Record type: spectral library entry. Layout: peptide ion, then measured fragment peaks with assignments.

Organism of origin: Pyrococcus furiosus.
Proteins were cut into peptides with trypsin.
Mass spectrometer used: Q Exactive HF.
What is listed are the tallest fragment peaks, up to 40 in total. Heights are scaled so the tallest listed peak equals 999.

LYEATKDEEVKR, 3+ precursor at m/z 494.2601
129.102	342	?
136.076	806	imm(Y)
175.119	224	y1
187.218	38	?
195.640	44	?
205.628	999	?
206.628	326	?
230.150	38	internal TK
249.160	470	a2
265.118	83	internal YE-CO
293.114	101	internal YE
419.135	42	?
452.252	63	y7^2
452.979	39	?
502.773	150	y8^2
531.323	58	y4
538.291	99	y9^2
593.809	265	y10-H2O^2
602.813	199	y10^2
660.369	161	y5
684.339	107	y11^2
775.390	265	y6
1004.533	65	y8
1075.561	57	y9
Chance of being right: 0.99

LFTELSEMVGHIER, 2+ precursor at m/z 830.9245
115.191	54	?
120.081	235	imm(F)
150.055	48	?
175.119	131	y1
178.751	48	?
179.353	47	?
182.173	54	?
187.840	56	?
197.053	60	?
206.634	999	?
231.097	139	internal TE
233.164	365	a2
261.159	214	b2
264.328	56	?
344.186	85	?
473.240	70	b4-H2O
491.248	67	b4
499.234	65	?
569.445	57	?
611.328	140	y5
841.421	69	y7
970.470	70	y8
1057.505	443	y9
1170.606	157	y10
1171.583	60	?
1400.660	146	y12
Chance of being right: 0.99

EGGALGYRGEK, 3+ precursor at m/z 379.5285
129.102	206	y1-H2O
130.086	261	y1-NH3
136.076	49	imm(Y)
141.066	208	?
147.113	150	y1
157.135	59	?
169.061	249	b2-H2O
198.087	38	?
206.872	999	?
228.213	42	?
233.388	36	?
249.908	38	?
266.925	83	?
269.124	153	?
284.933	127	?
303.583	57	?
303.927	47	?
355.185	496	y6^2
360.908	46	?
411.728	351	y7^2
447.251	82	y8^2
563.259	162	?
581.273	83	?
652.343	65	y5
676.339	49	?
691.361	58	y6-H2O
692.337	59	y6-NH3
709.363	502	y6
822.453	67	y7
945.513	45	?
1011.165	51	?
Chance of being right: 0.99